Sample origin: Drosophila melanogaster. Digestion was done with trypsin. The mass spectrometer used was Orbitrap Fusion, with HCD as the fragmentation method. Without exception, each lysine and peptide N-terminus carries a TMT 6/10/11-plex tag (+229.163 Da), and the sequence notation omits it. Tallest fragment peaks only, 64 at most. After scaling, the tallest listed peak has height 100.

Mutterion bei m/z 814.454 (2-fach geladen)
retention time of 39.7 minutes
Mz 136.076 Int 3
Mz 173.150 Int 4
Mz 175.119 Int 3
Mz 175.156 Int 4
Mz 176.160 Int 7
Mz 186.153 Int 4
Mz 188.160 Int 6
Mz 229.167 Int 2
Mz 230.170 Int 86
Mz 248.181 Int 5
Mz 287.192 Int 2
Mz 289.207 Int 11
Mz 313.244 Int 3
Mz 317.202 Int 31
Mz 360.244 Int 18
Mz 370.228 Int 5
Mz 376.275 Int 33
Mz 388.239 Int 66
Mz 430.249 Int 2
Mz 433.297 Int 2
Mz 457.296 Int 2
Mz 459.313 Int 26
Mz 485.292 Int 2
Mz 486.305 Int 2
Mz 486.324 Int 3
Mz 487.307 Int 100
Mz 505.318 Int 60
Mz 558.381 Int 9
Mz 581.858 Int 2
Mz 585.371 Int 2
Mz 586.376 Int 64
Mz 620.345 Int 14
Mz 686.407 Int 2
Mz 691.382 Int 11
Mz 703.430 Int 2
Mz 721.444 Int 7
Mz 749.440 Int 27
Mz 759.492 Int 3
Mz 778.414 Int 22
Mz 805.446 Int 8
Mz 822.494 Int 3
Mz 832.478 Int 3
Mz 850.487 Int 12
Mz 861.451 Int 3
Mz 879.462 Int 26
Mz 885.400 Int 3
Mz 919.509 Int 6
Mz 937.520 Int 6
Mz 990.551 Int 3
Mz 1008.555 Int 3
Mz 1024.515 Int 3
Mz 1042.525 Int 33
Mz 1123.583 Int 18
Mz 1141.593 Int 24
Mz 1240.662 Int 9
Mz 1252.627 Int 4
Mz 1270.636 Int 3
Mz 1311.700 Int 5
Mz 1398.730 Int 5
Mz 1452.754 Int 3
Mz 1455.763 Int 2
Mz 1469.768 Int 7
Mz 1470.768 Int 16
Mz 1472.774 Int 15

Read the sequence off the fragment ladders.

Neutral mass 1626.893 Da (precursor m/z 814.454, 2+).

Stepping through the y ions from the C-terminus, beginning from water plus a proton (19.018):
y1 376.275: +357.257 = K(+229.16)
y2 505.318: +129.043 = E
y3 620.345: +115.027 = D
y4 691.382: +71.037 = A
y5 778.414: +87.032 = S
y6 879.462: +101.048 = T
y7 1042.525: +163.063 = Y
y8 1141.593: +99.068 = V
y9 1240.662: +99.069 = V
y10 1311.700: +71.038 = A
The last y ion falls 316.20 short of MH+, which corresponds to S with the terminal +229.16

Beginning at a proton (1.007), read the b ions from the N-terminus:
b1 317.202: +316.195 = S with the terminal +229.16
b2 388.239: +71.037 = A
b3 487.307: +99.068 = V
b4 586.376: +99.069 = V
b5 749.440: +163.064 = Y
b6 850.487: +101.047 = T
b7 937.520: +87.033 = S
b8 1008.555: +71.035 = A
b9 1123.583: +115.028 = D
b10 1252.627: +129.044 = E
From the last b ion to the whole peptide (MH+ - H2O): 357.26 = K(+229.16)

The sequence assigned to this spectrum is SAVVYTSADEK, and its computed mass is 1626.887 Da.

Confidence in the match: very strong
Annotated peaks: b3 487.307 | intact tag 230.170 | b2 388.239 | b4 586.376 | y2 505.318 | y1 376.275 | y7 1042.525 | b1 317.202 | b5 749.440 | a3 459.313 | y6 879.462 | y8 1141.593 | y5 778.414 | b9 1123.583 | a2 360.244 | y3 620.345 | b6 850.487 | y4 691.382 | a1 289.207 | a4 558.381 | y9 1240.662 | precursor-H2O²⁺ 805.446 | a5 721.444 | b7-H2O 919.509 | b7 937.520 | b2-H2O 370.228 | y10 1311.700 | b10 1252.627 | b6-H2O 832.478 | y7-H2O 1024.515 | immonium Y 136.076 | b8-H2O 990.551 | a6 822.494 | b8 1008.555 | y6-H2O 861.451